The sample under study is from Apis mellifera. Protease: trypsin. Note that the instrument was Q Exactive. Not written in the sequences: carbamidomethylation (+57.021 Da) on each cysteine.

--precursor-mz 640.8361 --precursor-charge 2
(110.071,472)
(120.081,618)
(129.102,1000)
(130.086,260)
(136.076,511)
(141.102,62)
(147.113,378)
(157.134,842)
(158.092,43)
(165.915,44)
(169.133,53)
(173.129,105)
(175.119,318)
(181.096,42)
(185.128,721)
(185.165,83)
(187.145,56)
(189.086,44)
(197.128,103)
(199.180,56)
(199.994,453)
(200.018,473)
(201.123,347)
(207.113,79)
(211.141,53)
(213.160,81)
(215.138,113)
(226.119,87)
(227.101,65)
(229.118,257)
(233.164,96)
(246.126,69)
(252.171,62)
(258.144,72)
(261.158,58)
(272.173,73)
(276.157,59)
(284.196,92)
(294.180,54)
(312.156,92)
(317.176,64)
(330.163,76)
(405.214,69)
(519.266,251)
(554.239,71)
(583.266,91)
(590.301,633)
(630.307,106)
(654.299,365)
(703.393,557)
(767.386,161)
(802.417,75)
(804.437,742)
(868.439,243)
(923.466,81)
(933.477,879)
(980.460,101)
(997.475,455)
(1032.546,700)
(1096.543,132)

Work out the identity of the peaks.
175.119,y1
583.266,y4
654.299,y5
767.386,y6
868.439,y7
997.475,y8
1096.543,y9
185.128,b2
284.196,b3
158.092,y1-NH3
519.266,y4-CH4SO
590.301,y5-CH4SO
703.393,y6-CH4SO
804.437,y7-CH4SO
933.477,y8-CH4SO
1032.546,y9-CH4SO
157.134,a2
120.081,immonium F

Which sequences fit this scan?
* AIVETLANFM(ox)R (0.99)

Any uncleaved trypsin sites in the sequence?
There are none.

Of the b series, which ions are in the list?
b2 and b3.

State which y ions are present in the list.
y1, y4, y5, y6, y7, y8 and y9.